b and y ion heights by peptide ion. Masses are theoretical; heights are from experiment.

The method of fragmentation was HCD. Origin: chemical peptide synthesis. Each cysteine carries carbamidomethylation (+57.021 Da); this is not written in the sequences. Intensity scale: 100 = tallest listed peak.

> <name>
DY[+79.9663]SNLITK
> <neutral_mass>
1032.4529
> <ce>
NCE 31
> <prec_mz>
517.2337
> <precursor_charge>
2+
Product m/z  Abund [%]    label
--------------------------------------
147.113      35           y1
248.160      100          y2
359.064      48           b2
361.245      42           y3
446.096      7            b3
474.329      15           y4
560.139      16           b4
588.372      20           y5
673.223      37           b5
675.404      88           y6
786.307      3            b6
918.433      8            y7
//

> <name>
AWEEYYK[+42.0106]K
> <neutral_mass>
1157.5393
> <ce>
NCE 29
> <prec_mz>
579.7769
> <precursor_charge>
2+
Product m/z  Abund [%]    label
--------------------------------------
147.113      7            y1
258.124      76           b2
317.218      33           y2
387.166      10           b3
480.282      29           y3
516.209      3            b4
544.258      6            y7^2+
643.345      28           y4
772.388      37           y5
901.430      100          y6
//

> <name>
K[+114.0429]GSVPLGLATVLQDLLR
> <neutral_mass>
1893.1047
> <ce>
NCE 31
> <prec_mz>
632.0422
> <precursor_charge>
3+
Product m/z  Abund [%]    label
--------------------------------------
175.119      11           y1
288.203      9            y2
292.164      6            b5^2+
300.167      1            b2
322.690      1            y5^2+
348.706      1            b6^2+
377.216      9            b7^2+
379.232      5            y6^2+
387.199      2            b3
401.287      10           y3
428.766      1            y7^2+
433.758      19           b8^2+
469.277      12           b9^2+
479.290      1            y8^2+
486.267      20           b4
516.314      20           y4
519.801      11           b10^2+
583.320      4            b5
644.373      54           y5
696.404      16           b6
753.425      74           b7
757.457      100          y6
856.525      35           y7
866.509      21           b8
937.547      10           b9
957.573      44           y8
1028.610     19           y9
1038.594     5            b10
1137.663     3            b11
1198.715     1            y11
//